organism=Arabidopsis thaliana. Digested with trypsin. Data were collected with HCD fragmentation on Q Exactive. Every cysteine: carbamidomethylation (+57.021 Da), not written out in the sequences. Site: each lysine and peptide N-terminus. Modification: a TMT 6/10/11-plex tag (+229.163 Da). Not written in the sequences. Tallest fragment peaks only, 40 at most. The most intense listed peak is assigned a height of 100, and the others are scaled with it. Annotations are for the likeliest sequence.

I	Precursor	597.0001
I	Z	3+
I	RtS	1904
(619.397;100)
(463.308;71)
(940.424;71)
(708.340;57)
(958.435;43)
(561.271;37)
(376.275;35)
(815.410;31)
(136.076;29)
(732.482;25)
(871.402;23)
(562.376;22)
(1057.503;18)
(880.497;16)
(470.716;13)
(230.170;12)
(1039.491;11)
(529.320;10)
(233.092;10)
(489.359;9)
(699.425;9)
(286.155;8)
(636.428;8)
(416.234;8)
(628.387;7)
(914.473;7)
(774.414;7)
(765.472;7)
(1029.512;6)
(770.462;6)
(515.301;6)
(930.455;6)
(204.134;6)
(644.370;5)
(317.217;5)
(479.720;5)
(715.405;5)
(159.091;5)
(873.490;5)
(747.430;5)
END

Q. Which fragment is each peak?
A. 619.397 -> y4; 463.308 -> y2; 940.424 -> b6-H2O; 708.340 -> b4; 958.435 -> b6; 561.271 -> b3; 376.275 -> y1; 136.076 -> imm(Y); 732.482 -> y5; 871.402 -> b5; 562.376 -> y3; 1057.503 -> b7; 230.170 -> intact tag; 1039.491 -> b7-H2O; 1029.512 -> a7

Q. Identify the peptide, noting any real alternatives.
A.
1. DTDFYSVLGVSK (near certain)

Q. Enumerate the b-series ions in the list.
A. b3, b4, b5, b6 and b7.